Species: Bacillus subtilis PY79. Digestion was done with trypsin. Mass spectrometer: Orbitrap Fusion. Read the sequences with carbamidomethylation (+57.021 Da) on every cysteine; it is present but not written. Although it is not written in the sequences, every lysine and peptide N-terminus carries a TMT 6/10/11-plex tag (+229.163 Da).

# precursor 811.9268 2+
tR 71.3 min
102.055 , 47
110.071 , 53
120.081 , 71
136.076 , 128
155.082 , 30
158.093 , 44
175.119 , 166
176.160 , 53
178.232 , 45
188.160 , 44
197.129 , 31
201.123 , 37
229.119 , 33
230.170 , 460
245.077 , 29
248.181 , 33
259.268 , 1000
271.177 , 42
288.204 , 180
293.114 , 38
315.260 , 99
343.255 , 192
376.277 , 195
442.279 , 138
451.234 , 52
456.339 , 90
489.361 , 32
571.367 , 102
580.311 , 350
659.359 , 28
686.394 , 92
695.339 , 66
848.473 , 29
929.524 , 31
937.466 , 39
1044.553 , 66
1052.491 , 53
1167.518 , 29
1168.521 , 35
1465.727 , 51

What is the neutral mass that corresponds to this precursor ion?
1621.839 Da, which is the difference m/z − 1.00728 multiplied by 2.

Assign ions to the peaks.
ion	m/z
y1	175.12
y2	288.20
y4	580.31
y5	695.34
y7	937.47
y8	1052.49
y9	1167.52
b1	343.26
b2	456.34
b3	571.37
b4	686.39
y1-NH3	158.09
y2-NH3	271.18
a1	315.26
immonium E	102.06
immonium Y	136.08
whole tag	230.17
y9 13C	1168.52

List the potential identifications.
LIN[+0.9840]DLEN[+0.9840]YELR
P(correct): 99%

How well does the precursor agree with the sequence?
The computed m/z is 811.9274; the error is therefore -0.7 ppm.